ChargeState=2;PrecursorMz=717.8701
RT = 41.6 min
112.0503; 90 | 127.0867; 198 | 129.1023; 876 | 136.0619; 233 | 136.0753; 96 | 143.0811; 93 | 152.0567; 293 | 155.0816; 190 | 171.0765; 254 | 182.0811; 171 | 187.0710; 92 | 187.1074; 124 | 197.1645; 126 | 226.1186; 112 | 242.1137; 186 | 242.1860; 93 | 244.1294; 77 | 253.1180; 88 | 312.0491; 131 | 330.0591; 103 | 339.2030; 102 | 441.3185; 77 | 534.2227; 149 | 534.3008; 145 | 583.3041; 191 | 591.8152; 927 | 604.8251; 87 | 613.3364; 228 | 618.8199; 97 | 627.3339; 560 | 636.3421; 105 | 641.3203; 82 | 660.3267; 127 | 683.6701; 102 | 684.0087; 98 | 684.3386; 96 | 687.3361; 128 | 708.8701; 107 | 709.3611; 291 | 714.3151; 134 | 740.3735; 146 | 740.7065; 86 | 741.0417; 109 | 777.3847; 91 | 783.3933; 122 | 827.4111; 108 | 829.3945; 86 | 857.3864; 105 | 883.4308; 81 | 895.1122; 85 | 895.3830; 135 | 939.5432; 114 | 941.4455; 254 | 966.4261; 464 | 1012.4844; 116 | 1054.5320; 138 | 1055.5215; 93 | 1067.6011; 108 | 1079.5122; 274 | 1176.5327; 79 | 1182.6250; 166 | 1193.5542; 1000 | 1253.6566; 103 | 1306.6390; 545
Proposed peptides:
1. KLNIARNEQDAY (prob. 0.99)
Molecular formula: C61H99N19O21
Share of listed intensity explained: 49%
From protein: Acetyl-CoA acetyltransferase, mitochondrial (ACAT1, P24752)
Position in protein: 203-214
Annotation: 182.0811 = y1; 253.1180 = y2; 895.3830 = y7; 966.4261 = y8; 1079.5122 = y9; 1193.5542 = y10; 1306.6390 = y11; 242.1860 = b2; 939.5432 = b8; 1067.6011 = b9; 534.3008 = b9 2+; 1182.6250 = b10; 591.8152 = b10 2+; 1253.6566 = b11; 627.3339 = b11 2+; 1176.5327 = y10-NH3; 339.2030 = b3-NH3; 583.3041 = b10-NH3 2+; 618.8199 = b11-NH3 2+; 708.8701 = parent-H2O 2+; 709.3611 = parent-NH3 2+; 187.0710 = int. DA; 136.0753 = Imm-Y

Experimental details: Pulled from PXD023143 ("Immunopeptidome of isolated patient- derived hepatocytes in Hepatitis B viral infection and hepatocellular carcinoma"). The material is from Homo sapiens. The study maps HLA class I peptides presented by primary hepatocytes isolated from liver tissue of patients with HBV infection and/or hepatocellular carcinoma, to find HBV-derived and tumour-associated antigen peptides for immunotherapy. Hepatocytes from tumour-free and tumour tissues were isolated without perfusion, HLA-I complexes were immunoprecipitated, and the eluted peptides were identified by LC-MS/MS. The sample: extract: HLA-I bound peptides (immunoprecipitation). The samples were not digested with a protease. Acquired on Orbitrap Fusion Lumos with HCD.